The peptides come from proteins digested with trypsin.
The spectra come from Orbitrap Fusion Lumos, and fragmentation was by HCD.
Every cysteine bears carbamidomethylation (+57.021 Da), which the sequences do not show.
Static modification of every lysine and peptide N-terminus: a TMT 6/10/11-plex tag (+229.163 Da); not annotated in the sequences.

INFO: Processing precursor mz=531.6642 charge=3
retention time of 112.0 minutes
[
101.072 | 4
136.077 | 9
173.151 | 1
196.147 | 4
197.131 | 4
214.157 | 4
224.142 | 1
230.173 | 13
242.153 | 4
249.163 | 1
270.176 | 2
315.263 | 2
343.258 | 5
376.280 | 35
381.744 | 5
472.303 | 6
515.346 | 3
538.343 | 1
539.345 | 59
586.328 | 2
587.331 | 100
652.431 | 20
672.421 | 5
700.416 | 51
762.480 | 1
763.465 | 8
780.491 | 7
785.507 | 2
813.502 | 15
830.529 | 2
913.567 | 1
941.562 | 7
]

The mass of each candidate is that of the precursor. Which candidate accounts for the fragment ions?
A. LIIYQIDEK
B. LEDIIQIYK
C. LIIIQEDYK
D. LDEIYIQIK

LEDIIQIYK, listed as B. Totals of matched b and y ions: 2 for A, 11 for B, 4 for C and 4 for D.

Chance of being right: 0.99
Peak identities: 101.072 = imm(Q); 136.077 = imm(Y); 214.157 = int. IQ-CO; 230.173 = cleaved tag; 242.153 = int. IQ; 270.176 = y2(2+); 315.263 = a1; 343.258 = b1; 376.280 = y1; 472.303 = b2; 539.345 = y2; 587.331 = b3; 652.431 = y3; 672.421 = a4; 700.416 = b4; 762.480 = y4-H2O; 763.465 = y4-NH3; 780.491 = y4; 785.507 = a5; 813.502 = b5; 913.567 = a6; 941.562 = b6